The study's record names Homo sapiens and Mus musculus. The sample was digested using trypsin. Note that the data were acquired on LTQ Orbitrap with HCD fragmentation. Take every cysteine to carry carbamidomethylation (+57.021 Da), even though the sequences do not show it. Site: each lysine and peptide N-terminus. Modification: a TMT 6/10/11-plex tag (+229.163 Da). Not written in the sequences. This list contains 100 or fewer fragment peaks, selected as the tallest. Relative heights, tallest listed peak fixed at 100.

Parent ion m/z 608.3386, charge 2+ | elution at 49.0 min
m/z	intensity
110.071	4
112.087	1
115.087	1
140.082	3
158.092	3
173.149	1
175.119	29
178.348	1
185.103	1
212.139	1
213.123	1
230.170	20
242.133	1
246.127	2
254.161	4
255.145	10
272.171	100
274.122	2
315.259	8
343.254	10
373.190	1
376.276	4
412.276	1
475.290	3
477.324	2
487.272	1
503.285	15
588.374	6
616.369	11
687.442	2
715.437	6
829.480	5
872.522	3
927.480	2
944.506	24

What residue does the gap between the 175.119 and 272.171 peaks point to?
The gap amounts to 97.052; the matching residue is proline (P) at residue mass 97.053.

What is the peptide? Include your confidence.
ICLVNDPR
ID confidence: 99%
Alternatives: none in contention

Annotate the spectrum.
112.087 → imm. R-NH3
158.092 → y1-NH3
175.119 → y1
230.170 → tag ion
246.127 → int CL-CO
254.161 → y2-H2O
255.145 → y2-NH3
272.171 → y2
274.122 → int CL
315.259 → a1
343.254 → b1
373.190 → int CLV
475.290 → a2
503.285 → b2
588.374 → a3
616.369 → b3
687.442 → a4
715.437 → b4
829.480 → b5
927.480 → b6-NH3
944.506 → b6